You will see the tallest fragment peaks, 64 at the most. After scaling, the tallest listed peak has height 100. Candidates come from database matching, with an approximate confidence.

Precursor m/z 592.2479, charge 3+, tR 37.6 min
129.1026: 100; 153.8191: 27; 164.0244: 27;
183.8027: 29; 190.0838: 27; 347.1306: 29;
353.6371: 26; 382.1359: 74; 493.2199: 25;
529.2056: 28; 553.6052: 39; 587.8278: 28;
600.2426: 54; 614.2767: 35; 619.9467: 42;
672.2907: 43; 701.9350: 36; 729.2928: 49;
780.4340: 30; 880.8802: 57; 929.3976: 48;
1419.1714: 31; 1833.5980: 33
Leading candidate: DEHFAEVGREGDDQNG
Estimated confidence: 0.90
Molecular formula: C71H103N23O31
Backbone bonds with an ion: 6 of 15
Source protein: Pre-mRNA 3'-end-processing factor FIP1 (LOC113492887, A0A7E5VDM3)
Location: 71-86
Organism: Trichoplusia ni
Precursor neutral mass: 1773.722 Da
Order taken from the database: D1-H3, V7-G11, D12-Q14, N15-G16
Assigned peaks:
m/z 190.08: y2
m/z 382.14: b3
m/z 529.21: b4
m/z 600.24: b5
m/z 614.28: b11^2
m/z 729.29: b6

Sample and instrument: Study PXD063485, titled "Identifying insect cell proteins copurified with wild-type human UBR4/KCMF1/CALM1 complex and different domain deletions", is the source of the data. The material is from Trichoplusia ni. Complexes overexpressed in High Five cells, purified by HisTrap and size-exclusion chromatography; in-solution urea denaturation, DTT/IAA, digestion with trypsin, LysC or AspN (semi-specific N-terminal search); Orbitrap Exploris 480. Conditions of this sample: strain: High Five cells; material: purified recombinant human UBR4/KCMF1/CALM1 complex with copurified insect proteins; extract: HisTrap affinity and size-exclusion purification. Proteins were cut into peptides with Asp-N. MS/MS on Orbitrap Exploris 480, fragmentation by HCD.